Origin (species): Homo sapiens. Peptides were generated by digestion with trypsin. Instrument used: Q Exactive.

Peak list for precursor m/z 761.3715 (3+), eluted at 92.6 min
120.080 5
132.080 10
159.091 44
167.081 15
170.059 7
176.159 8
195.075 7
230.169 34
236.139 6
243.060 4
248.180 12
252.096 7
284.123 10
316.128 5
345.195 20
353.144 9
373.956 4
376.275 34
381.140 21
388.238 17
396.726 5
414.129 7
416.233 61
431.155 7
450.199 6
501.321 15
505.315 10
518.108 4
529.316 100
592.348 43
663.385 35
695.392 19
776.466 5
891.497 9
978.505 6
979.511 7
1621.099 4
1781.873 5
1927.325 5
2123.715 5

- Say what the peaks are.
  376.275 → y1 +K(tmt)
505.315 → y2 +E
592.348 → y3 +S
663.385 → y4 +A
776.466 → y5 +L
891.497 → y6 +D
345.195 → b1 +(tmt)-D
416.233 → b2 +A
529.316 → b3 +L
695.392 → b5-98
978.505 → b8-98
388.238 → a2
501.321 → a3
284.123 → PGE internal
316.128 → EW internal
431.155 → WED internal
159.091 → imm. W
230.169 → tag ion
979.511 → b8-98 M+1

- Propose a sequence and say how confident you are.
  (tmt)-DALPS(ph)PGEWEDLASEK(tmt)
Estimated confidence: very high, 99%
Not ruled out: -

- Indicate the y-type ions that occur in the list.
  y1, y2, y3, y4, y5 and y6.

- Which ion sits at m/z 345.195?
  m/z 345.195, ion b1, the first residue (D), charge 1+.

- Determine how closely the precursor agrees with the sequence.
  A theoretical m/z of 761.3713 puts the error at +0.2 ppm.

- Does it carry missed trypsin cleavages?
  Missed sites: 0.